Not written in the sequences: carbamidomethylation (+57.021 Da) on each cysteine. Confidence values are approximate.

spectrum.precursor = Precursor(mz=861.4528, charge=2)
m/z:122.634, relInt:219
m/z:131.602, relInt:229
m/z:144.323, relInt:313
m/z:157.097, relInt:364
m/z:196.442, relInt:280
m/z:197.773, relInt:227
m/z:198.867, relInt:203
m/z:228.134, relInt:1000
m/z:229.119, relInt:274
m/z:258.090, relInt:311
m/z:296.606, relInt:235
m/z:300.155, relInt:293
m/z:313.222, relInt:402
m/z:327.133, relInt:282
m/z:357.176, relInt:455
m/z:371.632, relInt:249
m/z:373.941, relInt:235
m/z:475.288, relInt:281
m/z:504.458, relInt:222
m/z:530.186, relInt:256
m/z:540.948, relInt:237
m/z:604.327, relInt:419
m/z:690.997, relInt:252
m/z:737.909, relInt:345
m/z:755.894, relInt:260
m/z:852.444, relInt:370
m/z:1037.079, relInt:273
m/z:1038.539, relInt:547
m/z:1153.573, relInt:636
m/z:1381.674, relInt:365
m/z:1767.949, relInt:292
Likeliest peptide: VGALDLDSVTFENTLK
Conf.: confident
Molecular formula: C76H124N18O27 | Monoisotopic mass: 1720.8883 Da | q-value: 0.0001 | Protein: Thimet oligopeptidase (THOP1, A0A671VJU2) | Protein positions: 82-97 | Species: Sparus aurata | Observed mass: 1720.891 Da | Residues whose order the peaks leave open: V1-G2, D5-L6, S8-V9, T10-F11, N13-K16
Fragment assignments: 157.097 -> b2, 228.134 -> b3, 300.155 -> internal-ALD, 357.176 -> internal-GALD, 475.288 -> y4, 604.327 -> y5, 852.444 -> y7, 1038.539 -> y9, 1153.573 -> y10, 1381.674 -> y12

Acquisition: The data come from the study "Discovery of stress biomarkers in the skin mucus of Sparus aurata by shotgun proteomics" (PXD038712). Sample species: Sparus aurata. Experimental condition: material: skin mucus; treatment: hypoxia. For digestion, trypsin was used. Instrument of acquisition: Q Exactive.